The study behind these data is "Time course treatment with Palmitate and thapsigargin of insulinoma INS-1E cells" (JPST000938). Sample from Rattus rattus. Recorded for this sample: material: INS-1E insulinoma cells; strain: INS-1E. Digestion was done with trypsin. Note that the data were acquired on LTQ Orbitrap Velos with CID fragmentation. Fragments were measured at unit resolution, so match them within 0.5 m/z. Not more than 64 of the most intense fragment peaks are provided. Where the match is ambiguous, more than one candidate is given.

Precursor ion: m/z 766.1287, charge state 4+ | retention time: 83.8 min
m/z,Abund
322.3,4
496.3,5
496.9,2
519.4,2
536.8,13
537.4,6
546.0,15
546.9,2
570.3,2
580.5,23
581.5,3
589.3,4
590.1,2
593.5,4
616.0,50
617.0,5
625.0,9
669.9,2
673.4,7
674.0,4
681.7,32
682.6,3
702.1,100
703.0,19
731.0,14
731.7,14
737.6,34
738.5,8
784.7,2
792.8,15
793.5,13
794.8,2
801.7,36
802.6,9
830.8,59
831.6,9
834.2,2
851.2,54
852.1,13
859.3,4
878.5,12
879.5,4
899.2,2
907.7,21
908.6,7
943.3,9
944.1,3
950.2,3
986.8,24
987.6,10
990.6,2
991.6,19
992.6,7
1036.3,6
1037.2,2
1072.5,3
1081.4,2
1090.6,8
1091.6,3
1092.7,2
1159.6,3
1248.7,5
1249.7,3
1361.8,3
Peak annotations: 322.3 y2, 519.4 b2, 536.8 y9(2+), 546.0 b7(2+), 593.5 y10(2+), 625.0 b9(2+), 673.4 y11(2+), 681.7 b10(2+), 702.1 y12(2+), 731.0 b11(2+), 737.6 y13(2+), 792.8 y14-NH3(2+) or y14-H2O(2+), 801.7 y14(2+), 830.8 b13(2+), 851.2 y15(2+), 859.3 b14(2+), 878.5 b5, 879.5 b5+i, 907.7 y16(2+), 943.3 y17(2+), 986.8 y18(2+) or b16-H2O(2+), 991.6 b6, 992.6 b6+i, 1036.3 y19(2+), 1072.5 y9, 1090.6 b7, 1091.6 b7+i, 1159.6 b8-H2O, 1248.7 b9, 1249.7 b9+i, 1361.8 b10
Matches:
1. (+304.21)-TIEDDLVSALVQAGC(+57.02)IPENHGTDM(+15.99)R - 99%
Modifications: an iTRAQ 8-plex tag on the N-terminus, carbamidomethylation on C15 and oxidation on M24
Precursor mass error: +1.9 ppm
Matched intensity: 69%
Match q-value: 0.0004
Protein: Pseudouridylate synthase 1 homolog (Pus1, Q4KM92)
Observed mass: 3060.486 Da
Order not shown by the fragments: T1-I2, E3-D5, P17-D23, M24-R25